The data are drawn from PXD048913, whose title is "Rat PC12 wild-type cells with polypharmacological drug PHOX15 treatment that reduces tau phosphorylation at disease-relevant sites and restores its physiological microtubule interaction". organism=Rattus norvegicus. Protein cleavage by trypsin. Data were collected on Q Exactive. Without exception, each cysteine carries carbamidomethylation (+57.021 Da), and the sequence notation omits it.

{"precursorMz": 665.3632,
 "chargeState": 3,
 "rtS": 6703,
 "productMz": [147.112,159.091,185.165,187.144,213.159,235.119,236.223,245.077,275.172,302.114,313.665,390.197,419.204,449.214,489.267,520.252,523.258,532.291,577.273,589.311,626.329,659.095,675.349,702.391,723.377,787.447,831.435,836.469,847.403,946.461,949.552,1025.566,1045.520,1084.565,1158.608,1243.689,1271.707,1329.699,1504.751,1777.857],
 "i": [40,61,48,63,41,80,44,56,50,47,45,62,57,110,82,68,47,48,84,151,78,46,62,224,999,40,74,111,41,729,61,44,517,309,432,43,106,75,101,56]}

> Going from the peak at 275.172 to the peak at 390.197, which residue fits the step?
A gap of 115.025 fits aspartate (D), residue mass 115.027.

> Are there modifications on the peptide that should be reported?
No.

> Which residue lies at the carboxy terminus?
Lysine, K.

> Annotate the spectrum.
147.112 -> y(1), 275.172 -> y(3), 390.197 -> y(4), 489.267 -> y(5), 626.329 -> y(6), 313.665 -> y(6)++, 723.377 -> y(7), 836.469 -> y(8), 949.552 -> y(9), 419.204 -> b(3), 532.291 -> b(4), 589.311 -> b(5), 702.391 -> b(6), 831.435 -> b(7), 946.461 -> b(8), 1045.520 -> b(9), 1158.608 -> b(10), 1271.707 -> b(11), 185.165 -> int VL-CO, 213.159 -> int VL, 235.119 -> int PH, 245.077 -> int ED, 449.214 -> int PHVD, 520.252 -> int PHVDA, 577.273 -> int PHVDAG

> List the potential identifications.
RFDLGLEDVLIPHVDAGK
Confidence: very strong, 99%

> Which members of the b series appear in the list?
b3, b4, b5, b6, b7, b8, b9, b10 and b11.

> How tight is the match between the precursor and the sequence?
Theoretical m/z 665.3617; mass error +2.3 ppm.